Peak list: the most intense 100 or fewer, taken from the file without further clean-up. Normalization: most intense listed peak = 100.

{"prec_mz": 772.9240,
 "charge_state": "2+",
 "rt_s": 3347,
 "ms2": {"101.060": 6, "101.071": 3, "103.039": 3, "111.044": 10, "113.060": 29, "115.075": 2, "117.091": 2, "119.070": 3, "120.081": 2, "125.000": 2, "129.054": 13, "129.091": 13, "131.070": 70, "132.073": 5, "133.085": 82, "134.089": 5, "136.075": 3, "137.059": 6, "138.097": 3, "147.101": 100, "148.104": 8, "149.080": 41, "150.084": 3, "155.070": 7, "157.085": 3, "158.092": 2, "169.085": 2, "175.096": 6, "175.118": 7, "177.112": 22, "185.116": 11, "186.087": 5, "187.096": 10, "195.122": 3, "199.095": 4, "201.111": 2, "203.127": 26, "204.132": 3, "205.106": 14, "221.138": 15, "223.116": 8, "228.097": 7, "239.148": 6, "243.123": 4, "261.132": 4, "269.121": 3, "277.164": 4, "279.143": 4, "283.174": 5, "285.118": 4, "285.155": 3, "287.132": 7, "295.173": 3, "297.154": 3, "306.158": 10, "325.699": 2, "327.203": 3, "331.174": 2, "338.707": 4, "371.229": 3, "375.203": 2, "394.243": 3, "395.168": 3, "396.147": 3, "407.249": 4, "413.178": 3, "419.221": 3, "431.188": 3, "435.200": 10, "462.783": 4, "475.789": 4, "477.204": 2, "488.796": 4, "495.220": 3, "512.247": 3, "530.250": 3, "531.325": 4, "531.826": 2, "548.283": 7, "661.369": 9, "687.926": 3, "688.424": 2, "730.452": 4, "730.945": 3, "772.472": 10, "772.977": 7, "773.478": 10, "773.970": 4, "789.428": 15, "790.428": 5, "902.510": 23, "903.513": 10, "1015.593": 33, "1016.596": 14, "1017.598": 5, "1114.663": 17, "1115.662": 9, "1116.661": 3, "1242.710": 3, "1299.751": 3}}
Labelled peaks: 101.07 [imm Q] | 158.09 [y1-NH3] | 175.12 [y1] | 228.10 [b3-H2O] | 285.12 [b4-H2O] | 306.16 [y2] | 413.18 [b5-H2O] | 431.19 [b5] | 435.20 [y3] | 512.25 [b6-H2O] | 530.25 [b6] | 548.28 [y4] | 661.37 [y5] | 789.43 [y6] | 790.43 [y6 iso1] | 902.51 [y7] | 903.51 [y7 iso1] | 1015.59 [y8] | 1016.60 [y8 iso1] | 1017.60 [y8 iso2] | 1114.66 [y9] | 1115.66 [y9 iso1] | 1116.66 [y9 iso2] | 1242.71 [y10] | 1299.75 [y11]
Rank 1: GSTGQVLLQLLEMR
Conf.: confident, 99%
Lower-ranked matches: none close
Modified residues: none
Chemical formula: C66H117N19O21S
Bonds covered: 11 of 13
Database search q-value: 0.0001
Organism: Arabidopsis thaliana
Stretches of unproven order: G1-T3

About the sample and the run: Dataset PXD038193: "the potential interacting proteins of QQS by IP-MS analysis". This one is from Arabidopsis thaliana. The sample: material: anthers; time: flower stage 12-15; genotype: QQS overexpression (35S:QQS-GFP); extract: anti-GFP immunoprecipitation. Digested with trypsin. Note that the data were acquired on LTQ with HCD fragmentation.